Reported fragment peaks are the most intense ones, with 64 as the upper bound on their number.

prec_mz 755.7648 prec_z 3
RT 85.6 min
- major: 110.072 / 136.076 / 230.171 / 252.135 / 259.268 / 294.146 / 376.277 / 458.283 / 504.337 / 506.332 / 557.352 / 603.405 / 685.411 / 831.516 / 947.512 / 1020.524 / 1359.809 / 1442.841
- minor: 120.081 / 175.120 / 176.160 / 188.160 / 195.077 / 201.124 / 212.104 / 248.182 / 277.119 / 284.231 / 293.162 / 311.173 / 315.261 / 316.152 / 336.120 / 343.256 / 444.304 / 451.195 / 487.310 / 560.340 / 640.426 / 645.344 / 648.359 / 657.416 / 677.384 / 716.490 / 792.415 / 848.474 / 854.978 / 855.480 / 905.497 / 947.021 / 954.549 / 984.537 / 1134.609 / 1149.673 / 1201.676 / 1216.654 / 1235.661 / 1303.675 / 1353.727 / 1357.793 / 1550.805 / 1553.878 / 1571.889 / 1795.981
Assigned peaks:
m/z 376.277: y1+
m/z 504.337: y2+
m/z 603.405: y3+
m/z 716.490: y4+
m/z 831.516: y5+
m/z 854.978: y13++
m/z 343.256: b1+
m/z 458.283: b2+
m/z 557.352: b3+
m/z 685.411: b4+
m/z 848.474: b5+
m/z 905.497: b6+
m/z 1020.524: b7+
m/z 487.310: y2-NH3+
m/z 1216.654: b9-H2O+
m/z 1303.675: b10-H2O+
m/z 315.261: a1+
m/z 657.416: a4+
m/z 316.152: internal-SID
m/z 336.120: internal-YGD
m/z 136.076: imm Y
m/z 230.171: whole tag
Putative peptide: [+229.1629]-LDVQYGDITSIDIVQK[+229.1629], 99%
Precursor mass error: +2.5 ppm | Protein: NADH dehydrogenase-like protein YutJ (yutJ, O32117) | Protein positions: 69-84 | Neutral mass: 2264.273 Da

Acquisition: Sample species: Bacillus subtilis PY79. The digest was prepared with trypsin. MS instrument: Orbitrap Fusion.